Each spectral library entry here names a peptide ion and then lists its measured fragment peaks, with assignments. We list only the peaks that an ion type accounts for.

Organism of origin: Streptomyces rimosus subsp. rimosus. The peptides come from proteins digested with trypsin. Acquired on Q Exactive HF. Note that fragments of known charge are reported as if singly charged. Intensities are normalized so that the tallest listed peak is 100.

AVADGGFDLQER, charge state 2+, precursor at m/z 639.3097
101.072 7 imm(Q)
120.081 12 imm(F)
143.118 100 a2
171.113 70 b2
175.119 30 y1
187.072 8 internal AD
242.151 8 b3
545.306 24 y4
660.332 25 y5
807.406 16 y6
864.419 19 y7
921.444 63 y8
1036.470 42 y9
1089.495 10 y10-H2O
1107.509 78 y10
Estimated probability: 99%

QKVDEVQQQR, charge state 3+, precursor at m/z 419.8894
101.072 46 a1
102.056 18 imm(E)
158.093 10 y1-NH3
175.120 56 y1
240.136 15 b2-NH3
286.152 16 y2-NH3
303.178 21 y2
339.204 12 b3-NH3
413.226 9 y3-H2O
431.237 77 y3
454.231 18 b4-NH3
541.285 22 y4-H2O
542.271 93 b9²⁺
559.297 100 y4
582.292 20 b5-H2O
583.277 22 b5-NH3
600.302 13 b5
Estimated probability: 99%

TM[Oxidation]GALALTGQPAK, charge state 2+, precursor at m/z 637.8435
101.072 22 imm(Q)
129.103 100 y1-H2O
130.087 14 y1-NH3
147.113 27 y1
201.124 13 y2-NH3
249.091 14 b2
306.113 18 b3
315.203 40 y3
601.329 13 y6
714.420 13 y7
785.454 25 y8
898.532 18 y9
1026.591 28 y11
Estimated probability: 99%

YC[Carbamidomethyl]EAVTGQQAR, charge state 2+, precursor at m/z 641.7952
133.043 11 imm(C(cam))
136.076 69 imm(Y)
175.120 42 y1
290.082 12 internal C[Carbamidomethyl]E
324.102 38 b2
361.121 20 internal C[Carbamidomethyl]EA
453.146 16 b3
524.185 17 b4
559.298 37 y5
660.345 100 y6
759.416 50 y7
830.453 72 y8
959.494 100 y9
Estimated probability: 99%